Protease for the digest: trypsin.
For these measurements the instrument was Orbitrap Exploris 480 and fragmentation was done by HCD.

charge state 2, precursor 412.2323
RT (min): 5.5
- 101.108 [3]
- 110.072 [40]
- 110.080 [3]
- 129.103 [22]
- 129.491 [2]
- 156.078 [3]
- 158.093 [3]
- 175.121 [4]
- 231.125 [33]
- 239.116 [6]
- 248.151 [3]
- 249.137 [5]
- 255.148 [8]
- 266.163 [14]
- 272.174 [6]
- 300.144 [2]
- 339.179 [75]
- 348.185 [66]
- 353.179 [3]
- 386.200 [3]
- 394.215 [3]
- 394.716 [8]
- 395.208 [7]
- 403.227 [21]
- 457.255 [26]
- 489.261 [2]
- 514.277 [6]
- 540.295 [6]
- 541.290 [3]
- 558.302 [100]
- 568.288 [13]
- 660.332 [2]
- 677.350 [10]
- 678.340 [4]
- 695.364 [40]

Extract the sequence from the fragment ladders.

Precursor (2+) at m/z 412.2323: neutral mass 822.450 Da.

y series, C-terminal end first, starting from the mass of water plus a proton (19.018):
y1 175.121: +156.103 = R
y2 272.174: +97.053 = P
y4 457.255: +185.081 = possibly A + N, or G + Q
y5 558.302: +101.047 = T
y6 695.364: +137.062 = H
Final y -> MH+: 128.09 = K

The steps fix KHT[185.081]PR, where a mass stands for residues that they leave open.

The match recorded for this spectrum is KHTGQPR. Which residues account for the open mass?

Gap 185.081 -> GQ (185.080)
Total: 822.446 Da calculated, 822.450 Da from the precursor.

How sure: 99%
Explained peaks: {"175.121": "y1", "272.174": "y2", "457.255": "y4", "558.302": "y5", "695.364": "y6", "348.185": "y6^2+", "266.163": "b2", "158.093": "y1-NH3", "255.148": "y2-NH3", "540.295": "y5-H2O", "677.350": "y6-H2O", "678.340": "y6-NH3", "339.179": "y6-H2O^2+", "248.151": "b2-H2O", "249.137": "b2-NH3", "101.108": "a1", "403.227": "p-H2O^2+", "239.116": "HT internal", "110.072": "immonium H"}